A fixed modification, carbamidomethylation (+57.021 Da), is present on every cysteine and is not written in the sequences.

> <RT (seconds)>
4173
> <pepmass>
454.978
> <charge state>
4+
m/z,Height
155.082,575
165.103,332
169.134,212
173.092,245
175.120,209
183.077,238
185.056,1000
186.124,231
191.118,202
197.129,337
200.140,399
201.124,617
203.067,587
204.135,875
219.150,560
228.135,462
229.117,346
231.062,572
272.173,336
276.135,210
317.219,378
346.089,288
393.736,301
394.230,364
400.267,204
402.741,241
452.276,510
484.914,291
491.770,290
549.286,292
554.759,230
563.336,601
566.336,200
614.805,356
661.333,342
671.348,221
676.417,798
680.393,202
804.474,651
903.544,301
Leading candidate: EAFQLMDHDKDGIIGK
Chance of being right: 90%
Mods: none
Molecular formula: C79H125N21O26S
Bonds covered: 6 of 15
From protein: Myosin regulatory light chain 2 (Q1HPS0)
Position in protein: 62-77
Species: Bombyx mori
Precursor neutral mass: 1815.883 Da
Order taken from the database: E1-Q4, H8-I13, G15-K16
Marked peaks: 173.092 a2 | 183.077 b2-H2O | 186.124 y2-H2O | 204.135 y2 | 317.219 y3 | 491.770 y9²⁺ | 549.286 y10²⁺ | 614.805 y11²⁺ | 671.348 y12²⁺
Probable second peptide in the scan: DDDIVQLYKPR [z=3] - 175.120 y1 | 231.062 b2 | 272.173 y2 | 346.089 b3 | 400.267 y3 | 676.417 y5 | 804.474 y6 | 903.544 y7

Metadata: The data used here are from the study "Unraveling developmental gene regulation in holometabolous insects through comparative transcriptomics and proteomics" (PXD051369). The sample was taken from Bombyx mori. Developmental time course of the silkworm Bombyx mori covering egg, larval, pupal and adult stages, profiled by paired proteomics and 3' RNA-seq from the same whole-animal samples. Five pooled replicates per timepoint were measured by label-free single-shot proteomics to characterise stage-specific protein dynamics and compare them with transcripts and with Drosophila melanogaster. Sample details: material: whole animal; time: pupa, day 3 post-pupation; stage: pupa. Digestion of the proteins employed trypsin. The mass spectrometer used was Orbitrap Exploris 480, with HCD as the fragmentation method.